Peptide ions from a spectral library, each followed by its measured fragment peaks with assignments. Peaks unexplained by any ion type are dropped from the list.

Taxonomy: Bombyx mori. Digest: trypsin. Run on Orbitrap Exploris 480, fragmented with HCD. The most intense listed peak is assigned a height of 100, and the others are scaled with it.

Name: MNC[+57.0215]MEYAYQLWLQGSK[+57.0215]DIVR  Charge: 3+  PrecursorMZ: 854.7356
207.113   9 = int(YA-28)
218.097   7 = a2
229.064   22 = b2-17
235.108   14 = int(YA)
242.150   10 = int(QL)
246.091   60 = b2
261.091   12 = int(ME)
264.084   15 = int(C[+57.0215]M-28)
272.176   11 = int(LW-28)
274.188   12 = y2
275.080   19 = int(NC[+57.0215])
292.080   15 = int(C[+57.0215]M)
292.130   33 = int(YQ)
300.172   14 = int(LW)
363.168   23 = int(AYQ)
364.154   11 = int(EYA)
378.127   12 = a3
387.272   23 = y3
389.096   20 = b3-17
405.214   10 = int(YQL)
406.122   67 = b3
421.121   26 = int(C[+57.0215]ME)
424.155   9 = int(MEY)
428.232   7 = int(QLW)
471.755   13 = y8-17^2+
476.251   10 = int(AYQL)
495.191   8 = int(MEYA)
502.299   13 = y4
526.232   9 = int(YAYQ)
535.167   11 = int(NC[+57.0215]ME)
536.812   11 = y9^2+
584.185   7 = int(C[+57.0215]MEY)
629.848   13 = y10^2+
686.389   10 = y11^2+
687.413   12 = y5
741.907   7 = y12-17^2+
774.448   14 = y6
831.471   96 = y7
867.472   11 = y14^2+
941.519   9 = y8-18
942.506   24 = y8-17
949.011   7 = y15^2+
949.509   14 = y15^2+ 13C
959.530   89 = y8
1072.615   100 = y9
1258.694   100 = y10
1371.779   48 = y11
1499.842   21 = y12
1662.899   13 = y13
1663.892   14 = y13 13C
Reliability: fairly high, 90%

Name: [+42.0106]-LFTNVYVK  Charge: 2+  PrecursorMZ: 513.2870
120.081   25 = Imm-F
128.107   100 = a1
129.101   9 = y1-18
129.113   3 = a1 13C
130.086   6 = y1-17
136.076   20 = Imm-Y
147.113   13 = y1
246.182   8 = y2
275.176   21 = a2
303.172   5 = b2
315.168   19 = int(TNV)
363.168   3 = int(FTN)
377.184   4 = int(NVY)
409.245   14 = y3
462.236   4 = int(FTNV)
478.231   8 = int(TNVY)
500.252   3 = b4-18
508.315   5 = y4
622.358   7 = y5
723.405   27 = y6
870.471   13 = y7
Reliability: fairly high, 90%